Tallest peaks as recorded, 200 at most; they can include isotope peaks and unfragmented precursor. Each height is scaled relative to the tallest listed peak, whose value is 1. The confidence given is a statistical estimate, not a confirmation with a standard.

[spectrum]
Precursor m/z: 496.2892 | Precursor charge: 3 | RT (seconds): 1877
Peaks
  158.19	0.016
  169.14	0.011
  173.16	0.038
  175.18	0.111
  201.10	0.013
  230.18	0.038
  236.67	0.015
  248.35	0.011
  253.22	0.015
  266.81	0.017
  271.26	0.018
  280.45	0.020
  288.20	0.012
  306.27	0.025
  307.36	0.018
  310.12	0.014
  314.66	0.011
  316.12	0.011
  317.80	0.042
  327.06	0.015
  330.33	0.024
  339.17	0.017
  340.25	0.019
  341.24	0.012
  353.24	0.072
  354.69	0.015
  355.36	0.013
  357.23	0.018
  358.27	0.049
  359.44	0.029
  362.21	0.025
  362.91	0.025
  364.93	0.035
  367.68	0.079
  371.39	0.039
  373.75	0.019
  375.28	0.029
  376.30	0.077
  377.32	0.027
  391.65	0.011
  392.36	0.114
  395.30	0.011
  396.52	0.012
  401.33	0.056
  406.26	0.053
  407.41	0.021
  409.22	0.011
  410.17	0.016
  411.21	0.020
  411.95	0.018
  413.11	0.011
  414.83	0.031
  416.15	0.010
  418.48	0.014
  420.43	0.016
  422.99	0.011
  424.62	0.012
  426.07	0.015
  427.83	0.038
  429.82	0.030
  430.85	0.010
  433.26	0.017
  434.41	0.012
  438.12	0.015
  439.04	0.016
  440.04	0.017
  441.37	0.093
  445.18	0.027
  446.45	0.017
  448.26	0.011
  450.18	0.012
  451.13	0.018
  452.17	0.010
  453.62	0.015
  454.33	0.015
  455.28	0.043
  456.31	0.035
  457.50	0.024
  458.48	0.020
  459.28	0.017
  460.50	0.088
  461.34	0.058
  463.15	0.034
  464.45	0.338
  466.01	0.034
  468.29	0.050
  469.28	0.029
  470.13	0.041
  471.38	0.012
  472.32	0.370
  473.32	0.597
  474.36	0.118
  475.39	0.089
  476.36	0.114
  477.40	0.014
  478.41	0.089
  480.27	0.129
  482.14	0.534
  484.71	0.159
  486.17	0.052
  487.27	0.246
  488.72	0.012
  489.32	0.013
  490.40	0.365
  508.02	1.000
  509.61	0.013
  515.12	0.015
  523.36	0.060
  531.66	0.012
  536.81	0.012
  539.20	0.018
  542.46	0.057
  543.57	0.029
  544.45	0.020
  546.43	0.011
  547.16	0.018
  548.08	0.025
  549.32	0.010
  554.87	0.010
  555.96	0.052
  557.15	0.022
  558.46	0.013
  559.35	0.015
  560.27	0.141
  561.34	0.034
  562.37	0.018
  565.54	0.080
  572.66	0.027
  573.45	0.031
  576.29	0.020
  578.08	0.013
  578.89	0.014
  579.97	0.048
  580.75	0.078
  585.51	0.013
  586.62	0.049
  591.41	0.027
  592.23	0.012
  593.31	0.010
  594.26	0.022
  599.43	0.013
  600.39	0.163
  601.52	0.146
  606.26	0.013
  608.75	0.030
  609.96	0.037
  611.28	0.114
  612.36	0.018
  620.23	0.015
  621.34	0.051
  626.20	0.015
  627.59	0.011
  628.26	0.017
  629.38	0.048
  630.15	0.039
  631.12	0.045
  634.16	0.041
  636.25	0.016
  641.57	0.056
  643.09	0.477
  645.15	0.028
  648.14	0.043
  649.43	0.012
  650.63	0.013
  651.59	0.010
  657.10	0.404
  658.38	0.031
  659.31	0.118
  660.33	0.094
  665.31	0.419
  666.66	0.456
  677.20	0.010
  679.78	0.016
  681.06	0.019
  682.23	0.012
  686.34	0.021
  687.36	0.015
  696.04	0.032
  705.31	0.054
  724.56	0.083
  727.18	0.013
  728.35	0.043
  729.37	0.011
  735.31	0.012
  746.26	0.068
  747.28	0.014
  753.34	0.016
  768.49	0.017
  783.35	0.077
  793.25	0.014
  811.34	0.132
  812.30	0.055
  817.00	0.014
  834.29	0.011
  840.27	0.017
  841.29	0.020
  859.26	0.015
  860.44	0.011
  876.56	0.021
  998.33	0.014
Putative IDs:
- [TMT6plex]-QDSVSLRPSIR (prob. 99%)
Modifications: a TMT 6/10/11-plex tag on the N-terminus; Chemical formula: C60[13C]4H112N19[15N]O20; Theoretical neutral mass: 1485.8466 Da; Precursor error: -0.6 ppm; Matched intensity: 33%; Bonds covered: 8 of 10; Residues whose order the peaks leave open: S5-R7
Matched peaks:
ion	m/z
y1	175.18
y3	375.28
y8++	464.45
y4	472.32
b2	473.32
b2 iso1	474.36
prec-H2O+++	490.40
y9++	508.02
b3	560.27
b3 iso1	561.34
y10++	565.54
b9++	600.39
b10++	657.10
b4	659.31

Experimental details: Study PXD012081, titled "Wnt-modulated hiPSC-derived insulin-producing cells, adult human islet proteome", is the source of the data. Sample source (organism): Homo sapiens. The sample: run type: fraction series; material: hiPSC-derived pancreatic endocrine cells and adult pancreatic islets (mixed in TMT pool); extract: basic pH reversed-phase peptide fraction. The digest was prepared with trypsin. Measured on Orbitrap Fusion (CID). Low-resolution MS/MS; allow 0.5 m/z on fragment masses.